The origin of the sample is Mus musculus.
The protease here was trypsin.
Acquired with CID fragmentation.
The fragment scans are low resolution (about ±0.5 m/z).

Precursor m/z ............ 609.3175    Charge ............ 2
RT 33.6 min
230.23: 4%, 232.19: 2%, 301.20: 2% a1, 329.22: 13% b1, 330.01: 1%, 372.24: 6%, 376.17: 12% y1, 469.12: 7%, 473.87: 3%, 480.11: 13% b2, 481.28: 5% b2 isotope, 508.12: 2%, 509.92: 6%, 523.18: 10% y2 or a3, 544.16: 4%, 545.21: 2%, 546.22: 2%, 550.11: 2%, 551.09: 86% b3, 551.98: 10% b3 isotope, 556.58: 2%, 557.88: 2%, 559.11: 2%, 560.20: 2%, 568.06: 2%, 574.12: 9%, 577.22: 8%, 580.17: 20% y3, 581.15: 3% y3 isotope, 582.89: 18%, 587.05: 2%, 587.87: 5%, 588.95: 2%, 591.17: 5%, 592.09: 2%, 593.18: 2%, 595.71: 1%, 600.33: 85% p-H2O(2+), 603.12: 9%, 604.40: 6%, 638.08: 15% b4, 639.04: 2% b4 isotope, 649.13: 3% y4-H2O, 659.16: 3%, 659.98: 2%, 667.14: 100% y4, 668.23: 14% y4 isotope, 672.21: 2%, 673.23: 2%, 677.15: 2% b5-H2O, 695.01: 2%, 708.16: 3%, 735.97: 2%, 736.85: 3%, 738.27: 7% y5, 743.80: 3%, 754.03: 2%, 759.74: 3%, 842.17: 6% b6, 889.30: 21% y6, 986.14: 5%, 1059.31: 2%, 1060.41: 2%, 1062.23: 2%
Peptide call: (tmt)-VC(triox)ASGM(ox)K(tmt)
How sure: 90%
Other candidates: none
Modifications: a TMT 6/10/11-plex tag on the N-terminus, trioxidation on C2, oxidation on M6 and a TMT 6/10/11-plex tag on K7; Calculated mass: 1216.6197 Da; Error: +0.6 ppm; Intensity explained: 73%; Bonds covered: 5 of 6